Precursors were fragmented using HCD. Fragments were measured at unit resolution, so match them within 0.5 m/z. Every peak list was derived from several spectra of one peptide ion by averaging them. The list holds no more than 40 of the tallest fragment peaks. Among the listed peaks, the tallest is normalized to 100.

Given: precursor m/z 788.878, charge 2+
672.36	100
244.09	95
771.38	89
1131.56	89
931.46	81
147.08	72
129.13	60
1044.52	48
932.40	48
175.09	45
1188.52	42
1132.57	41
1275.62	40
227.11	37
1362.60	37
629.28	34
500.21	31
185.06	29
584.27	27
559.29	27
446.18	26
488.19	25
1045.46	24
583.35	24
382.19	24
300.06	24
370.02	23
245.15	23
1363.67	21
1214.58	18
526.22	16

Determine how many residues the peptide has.
15 residues long.

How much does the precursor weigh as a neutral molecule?
1575.741 Da. Working: subtract the proton mass 1.00728 from the m/z, then multiply by 2.

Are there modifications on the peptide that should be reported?
Nope.

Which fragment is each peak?
129.13  y1-H2O+
147.08  y1+
227.11  y2-NH3+
244.09  y2+
446.18  b5+
583.35  y5-H2O+
584.27  y5-NH3+
672.36  y6+
771.38  y7+
1044.52  y9+
1045.46  y9+ iso1
1131.56  y10+
1132.57  y10+ iso1
1188.52  y11+
1275.62  y12+
1362.60  y13+
1363.67  y13+ iso1

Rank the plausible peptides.
DVSSGSSWVAEVEPK
P(correct): 0.99
Competing matches: none found

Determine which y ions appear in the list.
y1, y2, y6, y7, y9, y10, y11, y12 and y13.